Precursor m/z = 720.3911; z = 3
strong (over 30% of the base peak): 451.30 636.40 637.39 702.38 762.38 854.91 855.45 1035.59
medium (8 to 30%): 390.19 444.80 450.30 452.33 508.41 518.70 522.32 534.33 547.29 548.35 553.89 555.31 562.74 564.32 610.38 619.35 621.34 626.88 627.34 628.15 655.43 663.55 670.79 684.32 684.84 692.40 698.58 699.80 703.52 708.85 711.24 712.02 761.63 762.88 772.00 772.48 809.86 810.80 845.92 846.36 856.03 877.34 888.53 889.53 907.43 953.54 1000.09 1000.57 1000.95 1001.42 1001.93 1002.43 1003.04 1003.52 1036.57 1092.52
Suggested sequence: [TMTpro]-IVEELFGC[Carbamidomethyl]GDVNAK[TMTpro]
Confidence in the match: firm, 99%
Other candidates: n/a
Modified residues: a TMTpro tag on the N-terminus, carbamidomethylation on C8 and a TMTpro tag on K14; Precursor mass error: -3.5 ppm; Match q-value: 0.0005; Protein match: KN motif and ankyrin repeat domain-containing protein 1 (KANK1, Q14678); Location: 1216-1229; Species: Homo sapiens; Observed mass: 2158.151 Da
Peak annotations: y1 (451.30), y1 iso1 (452.33), y2 (522.32), y7(2+) (534.33), y8(2+) (562.74), y3-NH3 (619.35), b8(2+) (626.88), y3 (636.40), y3 iso1 (637.39), b9(2+) (655.43), b11(2+) (762.38), b13(2+) (854.91), b5 (888.53), y6 (907.43), b6 (1035.59), b6 iso1 (1036.57), b7 (1092.52)

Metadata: Organism(s): Homo sapiens. The study examines changes in RNA-binding proteins in malignant pleural mesothelioma using orthogonal organic phase separation (OOPS). Interfaces (RNA-bound proteins) and inputs (total proteome) of three patient-derived mesothelioma cell lines and healthy primary control cells grown under standard conditions were TMT-multiplexed and analysed, with each deposited result covering all cell lines. Experimental condition: material: cultured cells; mixed conditions: mesothelioma patient-derived cell lines 7T, 8T, 13T and healthy primary control cells. The protein sample was treated with trypsin for digestion. Fragment spectra were generated by CID and measured on Orbitrap Fusion Lumos. Fragment m/z values are accurate only to about 0.5.